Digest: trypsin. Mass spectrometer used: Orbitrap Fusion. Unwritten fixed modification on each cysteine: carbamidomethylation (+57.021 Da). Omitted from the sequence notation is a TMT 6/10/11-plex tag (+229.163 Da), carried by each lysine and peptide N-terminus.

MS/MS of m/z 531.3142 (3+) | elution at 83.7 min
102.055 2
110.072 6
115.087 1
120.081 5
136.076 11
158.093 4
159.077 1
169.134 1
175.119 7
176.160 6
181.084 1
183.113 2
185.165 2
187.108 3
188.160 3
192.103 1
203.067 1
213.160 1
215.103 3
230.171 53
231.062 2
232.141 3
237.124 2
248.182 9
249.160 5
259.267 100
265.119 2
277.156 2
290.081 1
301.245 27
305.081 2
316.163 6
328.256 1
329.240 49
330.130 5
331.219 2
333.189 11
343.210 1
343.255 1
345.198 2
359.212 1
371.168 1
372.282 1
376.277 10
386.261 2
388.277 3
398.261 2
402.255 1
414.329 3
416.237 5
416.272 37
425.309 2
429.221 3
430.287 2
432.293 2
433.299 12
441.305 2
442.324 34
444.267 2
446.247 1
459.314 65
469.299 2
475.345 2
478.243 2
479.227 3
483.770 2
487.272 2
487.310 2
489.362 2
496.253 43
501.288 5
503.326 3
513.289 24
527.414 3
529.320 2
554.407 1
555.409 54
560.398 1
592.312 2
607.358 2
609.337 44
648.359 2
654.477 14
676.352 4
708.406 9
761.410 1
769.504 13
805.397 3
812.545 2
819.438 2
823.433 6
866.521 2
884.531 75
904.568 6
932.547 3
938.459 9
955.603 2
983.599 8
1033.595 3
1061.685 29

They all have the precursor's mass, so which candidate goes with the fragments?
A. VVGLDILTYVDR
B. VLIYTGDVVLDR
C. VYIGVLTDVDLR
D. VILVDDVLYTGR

D (VILVDDVLYTGR).

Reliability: 0.99
What each peak is:
imm Y: 136.076
y1-NH3: 158.093
int(TG): 159.077
y1: 175.119
int(LV-CO): 185.165
int(VD-CO): 187.108
int(DD-CO): 203.067
int(LV): 213.160
int(VD): 215.103
tag ion: 230.171
int(DD): 231.062
y2: 232.141
int(YT-CO): 237.124
int(LY-CO): 249.160
int(YT): 265.119
int(LY): 277.156
a1: 301.245
y3-NH3: 316.163
b1: 329.240
int(VDD): 330.130
y3: 333.189
a2: 414.329
b2: 442.324
y4-H2O: 478.243
y4-NH3: 479.227
y4: 496.253
a3: 527.414
b3: 555.409
y5-NH3: 592.312
y5: 609.337
b4: 654.477
y6: 708.406
b5: 769.504
y7: 823.433
b6-H2O: 866.521
b6: 884.531
y8: 938.459
a7: 955.603
b7: 983.599